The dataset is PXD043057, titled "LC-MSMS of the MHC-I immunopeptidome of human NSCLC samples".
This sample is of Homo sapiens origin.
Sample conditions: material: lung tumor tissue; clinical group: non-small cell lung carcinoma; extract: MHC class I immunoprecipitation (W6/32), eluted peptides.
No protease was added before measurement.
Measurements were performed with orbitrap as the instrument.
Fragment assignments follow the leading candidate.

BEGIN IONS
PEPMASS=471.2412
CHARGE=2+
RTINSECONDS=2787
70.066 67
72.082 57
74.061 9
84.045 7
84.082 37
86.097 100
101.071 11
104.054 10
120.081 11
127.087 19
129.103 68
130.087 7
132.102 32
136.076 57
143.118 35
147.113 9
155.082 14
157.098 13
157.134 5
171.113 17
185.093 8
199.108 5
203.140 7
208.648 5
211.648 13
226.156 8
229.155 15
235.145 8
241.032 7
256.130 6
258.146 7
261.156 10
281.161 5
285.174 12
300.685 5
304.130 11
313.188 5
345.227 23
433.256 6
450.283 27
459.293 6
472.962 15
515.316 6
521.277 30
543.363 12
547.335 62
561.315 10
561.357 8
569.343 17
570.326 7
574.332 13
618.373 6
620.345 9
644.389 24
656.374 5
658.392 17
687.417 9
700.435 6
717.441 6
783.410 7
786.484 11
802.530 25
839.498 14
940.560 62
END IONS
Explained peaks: [(147.113, "y1 +K"), (521.277, "y5"), (620.345, "y6 +V"), (783.410, "y7 +Y"), (129.103, "y1-18"), (130.087, "y1-17"), (304.130, "b3-18"), (72.082, "Imm-V"), (74.061, "Imm-T"), (84.082, "Imm-K-17"), (86.097, "Imm-L/I"), (136.076, "Imm-Y")]
Ranked matches:
#1 GTYVGLTCK (0.99)
Mods: none
Mass error: -1.0 ppm
Explained intensity: 34%
Backbone bonds with an ion: 4 of 8
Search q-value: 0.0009
Neutral mass: 940.468 Da